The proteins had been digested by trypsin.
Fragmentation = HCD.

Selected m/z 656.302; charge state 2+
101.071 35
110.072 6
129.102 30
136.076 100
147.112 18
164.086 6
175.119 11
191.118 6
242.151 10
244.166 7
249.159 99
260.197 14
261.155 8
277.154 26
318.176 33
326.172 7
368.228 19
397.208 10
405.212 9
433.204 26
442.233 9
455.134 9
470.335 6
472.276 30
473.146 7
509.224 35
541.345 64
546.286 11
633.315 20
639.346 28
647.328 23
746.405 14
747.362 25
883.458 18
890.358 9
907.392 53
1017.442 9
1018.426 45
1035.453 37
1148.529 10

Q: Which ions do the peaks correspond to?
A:
147.112,y1 +K
261.155,y2 +N
318.176,y3 +G
433.204,y4 +D
546.286,y5 +L
633.315,y6 +S
747.362,y7 +N
907.392,y8 +C[Carbamidomethyl]
1035.453,y9 +Q
1148.529,y10 +L
277.154,b2 +YL
405.212,b3 +Q
129.102,y1-H2O
890.358,y8-NH3
1017.442,y9-H2O
1018.426,y9-NH3
509.224,y9-H2O++
249.159,a2
242.151,int LQ
101.071,imm. Q
136.076,imm. Y

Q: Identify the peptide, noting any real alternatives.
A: YLQC[Carbamidomethyl]NSLDGNK [99%]

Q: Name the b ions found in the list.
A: b2 and b3.